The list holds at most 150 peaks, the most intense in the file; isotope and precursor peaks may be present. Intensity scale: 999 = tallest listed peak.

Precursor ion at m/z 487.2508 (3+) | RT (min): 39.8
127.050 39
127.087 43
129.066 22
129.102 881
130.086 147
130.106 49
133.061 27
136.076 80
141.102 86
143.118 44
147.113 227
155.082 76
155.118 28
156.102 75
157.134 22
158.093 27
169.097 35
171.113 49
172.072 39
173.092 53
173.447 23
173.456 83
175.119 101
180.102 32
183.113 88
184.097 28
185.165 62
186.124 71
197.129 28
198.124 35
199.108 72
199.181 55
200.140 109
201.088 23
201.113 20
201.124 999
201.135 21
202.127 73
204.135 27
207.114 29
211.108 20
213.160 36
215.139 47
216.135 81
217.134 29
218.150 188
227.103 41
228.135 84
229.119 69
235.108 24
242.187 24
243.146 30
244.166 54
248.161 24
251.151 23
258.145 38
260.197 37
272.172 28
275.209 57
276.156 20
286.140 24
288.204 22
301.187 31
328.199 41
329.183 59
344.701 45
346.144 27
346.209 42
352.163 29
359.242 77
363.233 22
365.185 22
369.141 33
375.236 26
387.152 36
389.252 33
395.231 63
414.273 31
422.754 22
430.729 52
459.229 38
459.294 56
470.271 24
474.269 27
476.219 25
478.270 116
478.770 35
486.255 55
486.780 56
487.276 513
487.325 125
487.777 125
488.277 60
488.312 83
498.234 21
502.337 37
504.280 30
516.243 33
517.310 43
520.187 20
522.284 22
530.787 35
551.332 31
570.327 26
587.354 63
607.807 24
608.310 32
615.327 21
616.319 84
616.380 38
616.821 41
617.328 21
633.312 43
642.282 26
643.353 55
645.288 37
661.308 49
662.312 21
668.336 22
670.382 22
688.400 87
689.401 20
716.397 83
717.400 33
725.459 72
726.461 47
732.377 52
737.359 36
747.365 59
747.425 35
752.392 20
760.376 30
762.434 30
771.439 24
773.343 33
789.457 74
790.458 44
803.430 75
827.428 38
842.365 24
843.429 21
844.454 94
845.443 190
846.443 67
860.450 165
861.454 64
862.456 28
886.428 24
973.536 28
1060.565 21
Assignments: y1 +K (147.113), y2 +A (218.150), y3 +Q (346.209), y4 +L (459.294), y5 +Q (587.354), y6 +E (716.397), y7 +E (845.443), y8 +K (973.536), y9 +S (1060.565), y9++ (530.787), y11++ +GN (616.319), b2 +DI (229.119), b3 +G (286.140), y1-H2O (129.102), y1-NH3 (130.086), y2-H2O (200.140), y3-H2O (328.199), y3-NH3 (329.183), y5-NH3 (570.327), y7-H2O (827.428), y8-H2O++ (478.270), y11-NH3++ (607.807), b2-H2O (211.108), a2 (201.124), a3 (258.145), int EEQ-H2O (369.141), int EEQ (387.152), y1-H2O isotope (130.106), a2 isotope (202.127), y8-H2O++ isotope (478.770), y11-NH3++ isotope (608.310), y11++ isotope (616.821), y11++ 2nd isotope (617.328), y6 isotope (717.400), y7 isotope (846.443)
Putative peptide: DIGNSKEEQLQAK (0.99)
Modified residues: none | Theoretical neutral mass: 1458.7314 Da | Mass error: -0.6 ppm | Share of listed intensity explained: 42% | Bond coverage: 11 of 12 | From protein: Autotransporter beta-domain protein (HMPREF0397_0488, D5RBA3) | Protein's organism: Fusobacterium nucleatum | Precursor neutral mass: 1458.731 Da | Order not fixed by the main ion series: D1-I2
Likely interfering peptide: KGPFC[Carbamidomethyl]DHHLM[Oxidation]AK [z=3] - b2 (186.124), y3 (365.185), y5 (615.327), y6 (752.392), b7 (842.365)

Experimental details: In terms of species, the sample is from Fusobacterium nucleatum subsp. nucleatum ATCC 23726. The sample: strain: ATCC 23726; material: cells; genome: NZ_CP028109.1. Digestion was done with trypsin. The peptide ions were fragmented by HCD; the mass spectrometer was Orbitrap Fusion.